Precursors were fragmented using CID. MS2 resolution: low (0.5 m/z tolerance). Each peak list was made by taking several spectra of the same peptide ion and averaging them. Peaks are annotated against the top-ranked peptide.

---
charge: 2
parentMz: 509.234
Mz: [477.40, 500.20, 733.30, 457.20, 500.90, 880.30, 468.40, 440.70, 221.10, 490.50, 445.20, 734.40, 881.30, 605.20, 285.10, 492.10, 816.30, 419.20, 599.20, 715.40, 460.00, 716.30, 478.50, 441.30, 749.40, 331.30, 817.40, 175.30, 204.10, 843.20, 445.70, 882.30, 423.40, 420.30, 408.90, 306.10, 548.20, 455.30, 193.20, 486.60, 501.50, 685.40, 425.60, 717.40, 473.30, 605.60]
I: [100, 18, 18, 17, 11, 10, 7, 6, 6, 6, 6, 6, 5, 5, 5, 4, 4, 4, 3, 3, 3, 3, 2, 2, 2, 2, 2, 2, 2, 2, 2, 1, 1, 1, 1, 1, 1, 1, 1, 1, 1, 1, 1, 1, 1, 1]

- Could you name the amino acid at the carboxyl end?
  Arginine, symbol R.

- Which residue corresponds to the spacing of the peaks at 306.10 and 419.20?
  Delta = 113.10; match: leucine or isoleucine (L/I) (residue mass 113.08).

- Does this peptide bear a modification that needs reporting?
  Yes. On the peptide: oxidation on M2.

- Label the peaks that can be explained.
  306.10: y2, 419.20: y3, 605.20: y5, 733.30: y6, 880.30: y7, 440.70: y7^2+, 285.10: b2, 599.20: b5, 715.40: y6-H2O, 500.20: precursor-H2O^2+, 500.90: precursor-NH3^2+, 420.30: y3 isotope, 734.40: y6 isotope, 881.30: y7 isotope

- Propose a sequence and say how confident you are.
  #1 HM[Oxidation]QGELMR 99%

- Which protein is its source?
  Methyl-accepting chemotaxis protein I (tsr, P02942), residues 258 to 265.